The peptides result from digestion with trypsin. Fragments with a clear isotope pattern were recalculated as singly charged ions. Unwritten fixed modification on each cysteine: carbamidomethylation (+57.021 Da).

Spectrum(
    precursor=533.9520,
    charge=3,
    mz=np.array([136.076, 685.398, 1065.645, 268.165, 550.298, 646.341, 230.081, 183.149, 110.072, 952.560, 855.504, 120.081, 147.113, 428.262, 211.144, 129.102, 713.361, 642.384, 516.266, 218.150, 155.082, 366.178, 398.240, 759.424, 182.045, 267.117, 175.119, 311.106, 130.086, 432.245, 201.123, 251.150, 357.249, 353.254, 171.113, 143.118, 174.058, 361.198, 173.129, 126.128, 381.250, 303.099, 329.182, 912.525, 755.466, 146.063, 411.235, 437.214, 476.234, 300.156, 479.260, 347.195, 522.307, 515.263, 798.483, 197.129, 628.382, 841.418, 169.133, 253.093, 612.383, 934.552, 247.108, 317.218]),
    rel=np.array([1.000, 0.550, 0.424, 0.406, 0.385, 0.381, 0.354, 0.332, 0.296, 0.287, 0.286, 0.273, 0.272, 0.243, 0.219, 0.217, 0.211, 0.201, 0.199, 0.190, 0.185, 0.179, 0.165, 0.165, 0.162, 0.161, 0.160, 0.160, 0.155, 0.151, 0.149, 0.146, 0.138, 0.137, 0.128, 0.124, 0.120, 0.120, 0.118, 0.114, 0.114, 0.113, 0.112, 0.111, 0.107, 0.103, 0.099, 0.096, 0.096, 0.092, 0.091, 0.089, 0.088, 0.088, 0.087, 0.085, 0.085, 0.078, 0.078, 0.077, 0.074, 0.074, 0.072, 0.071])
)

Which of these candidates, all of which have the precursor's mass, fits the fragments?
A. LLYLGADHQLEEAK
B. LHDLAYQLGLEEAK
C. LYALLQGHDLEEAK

Option B: LHDLAYQLGLEEAK.

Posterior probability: 99%
Assignments:
110.072	imm. H
129.102	y1-H2O
130.086	y1-NH3
136.076	imm. Y
147.113	y1
201.123	y2-NH3
218.150	y2
251.150	b2
300.156	int. DLA
329.182	y3-H2O
347.195	y3
366.178	b3
437.214	int. HDLA
476.234	y4
479.260	b4
522.307	a5
550.298	b5
646.341	y6
713.361	b6
759.424	y7
841.418	b7